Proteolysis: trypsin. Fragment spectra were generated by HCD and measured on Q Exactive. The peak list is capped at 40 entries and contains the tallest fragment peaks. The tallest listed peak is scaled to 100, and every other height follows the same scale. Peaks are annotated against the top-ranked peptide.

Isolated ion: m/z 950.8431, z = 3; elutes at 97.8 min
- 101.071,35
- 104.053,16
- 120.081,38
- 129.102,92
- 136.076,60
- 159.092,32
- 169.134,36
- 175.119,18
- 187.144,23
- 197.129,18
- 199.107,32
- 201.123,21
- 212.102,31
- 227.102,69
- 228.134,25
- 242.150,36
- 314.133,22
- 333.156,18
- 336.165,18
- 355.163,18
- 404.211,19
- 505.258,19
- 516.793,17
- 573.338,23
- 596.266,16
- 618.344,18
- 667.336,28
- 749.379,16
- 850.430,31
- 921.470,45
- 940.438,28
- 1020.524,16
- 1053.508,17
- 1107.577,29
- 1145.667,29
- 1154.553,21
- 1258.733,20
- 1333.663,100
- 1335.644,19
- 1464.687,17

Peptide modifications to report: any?
No reportable modification.

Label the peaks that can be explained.
y4 404.21 | y5 505.26 | y6 618.34 | y7 749.38 | y8 850.43 | y9 921.47 | y10 1020.52 | y11 1107.58 | y13 1333.66 | y13^2 667.34 | y14 1464.69 | b10^2 516.79 | b11 1145.67 | b11^2 573.34 | b12 1258.73 | y1-H2O 129.10 | internal-PES 314.13 | immonium Q 101.07 | immonium M 104.05

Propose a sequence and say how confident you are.
LKPVPNPATNLLQMPESVATMLTAADK (prob. 0.99)

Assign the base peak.
You are looking at y13 at m/z 1333.663, which corresponds to the last 13 residues (PESVATMLTAADK), charge 1+.

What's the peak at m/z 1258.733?
m/z 1258.733 is labelled b12, which refers to the first 12 residues (LKPVPNPATNLL), charge 1+.